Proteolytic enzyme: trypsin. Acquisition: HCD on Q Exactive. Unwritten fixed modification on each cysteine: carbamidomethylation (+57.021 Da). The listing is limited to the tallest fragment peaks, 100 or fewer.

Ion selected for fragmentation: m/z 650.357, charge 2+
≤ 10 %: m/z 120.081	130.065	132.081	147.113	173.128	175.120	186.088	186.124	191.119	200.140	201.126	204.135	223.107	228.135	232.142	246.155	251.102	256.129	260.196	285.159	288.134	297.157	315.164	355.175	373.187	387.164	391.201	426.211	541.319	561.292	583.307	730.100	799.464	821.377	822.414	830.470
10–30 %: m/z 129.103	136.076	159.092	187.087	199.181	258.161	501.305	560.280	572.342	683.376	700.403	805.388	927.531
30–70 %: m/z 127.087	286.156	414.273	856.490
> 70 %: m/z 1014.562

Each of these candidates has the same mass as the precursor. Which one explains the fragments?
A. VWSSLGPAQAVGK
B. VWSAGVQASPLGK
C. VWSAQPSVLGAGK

Select B (VWSAGVQASPLGK). Matched fragment ions of the b and y series: 6 for A, 12 for B and 7 for C.

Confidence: 0.99
Peak assignments: y_1 (147.113); y_2 (204.135); y_4 (414.273); y_5 (501.305); y_6 (572.342); y_7 (700.403); y_8 (799.464); y_9 (856.490); y_10 (927.531); y_11 (1014.562); b_2 (286.156); b_3 (373.187); y_1-H2O (129.103); y_2-H2O (186.124); y_7-NH3 (683.376); b_3-H2O (355.175); b_4-H2O (426.211); a_2 (258.161); int VQ-CO (200.140); int VQ (228.135); int ASP (256.129); int GVQ (285.159); imm(W) (159.092)